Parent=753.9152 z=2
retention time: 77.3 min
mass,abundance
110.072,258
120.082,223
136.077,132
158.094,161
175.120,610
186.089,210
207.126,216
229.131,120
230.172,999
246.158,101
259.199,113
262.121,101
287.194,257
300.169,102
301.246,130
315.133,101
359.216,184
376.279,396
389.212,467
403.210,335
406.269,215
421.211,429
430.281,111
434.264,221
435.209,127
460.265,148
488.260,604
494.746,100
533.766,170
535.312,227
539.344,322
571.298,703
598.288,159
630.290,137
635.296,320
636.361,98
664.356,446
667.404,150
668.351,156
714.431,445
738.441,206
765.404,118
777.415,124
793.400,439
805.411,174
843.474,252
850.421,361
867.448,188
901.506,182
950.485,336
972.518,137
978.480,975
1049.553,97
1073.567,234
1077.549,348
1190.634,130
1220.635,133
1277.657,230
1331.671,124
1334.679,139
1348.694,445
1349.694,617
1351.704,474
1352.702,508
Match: [+229.1629]-GFTEEGQVLAAR, probability 99%
Matched intensity: 46%
Backbone bonds with an ion: 11 of 11
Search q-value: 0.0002
Source protein: Efflux transporter, RND family, MFP subunit (Dhaf_4678, B8FXS4)
Position in protein: 74-85
Observed mass: 1505.816 Da
Annotated peaks: 120.08 Imm-F, 158.09 y(1)-NH3, 175.12 y(1), 229.13 y(2)-NH3, 230.17 whole tag, 246.16 y(2), 259.20 a(1), 287.19 b(1), 300.17 y(3)-NH3, 315.13 int. EGQ, 406.27 a(2), 430.28 y(4), 434.26 b(2), 535.31 b(3), 636.36 a(4), 664.36 b(4), 714.43 y(7), 765.40 a(5), 793.40 b(5), 843.47 y(8), 850.42 b(6), 950.49 a(7), 972.52 y(9), 978.48 b(7), 1049.55 a(8), 1073.57 y(10), 1077.55 b(8), 1190.63 b(9), 1220.64 y(11)

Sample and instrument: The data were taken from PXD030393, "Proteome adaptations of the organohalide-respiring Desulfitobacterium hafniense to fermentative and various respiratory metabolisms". The sample is from Desulfitobacterium hafniense DCB-2. The proteins were cleaved with trypsin. Fragmentation: HCD; instrument: Orbitrap Fusion Lumos.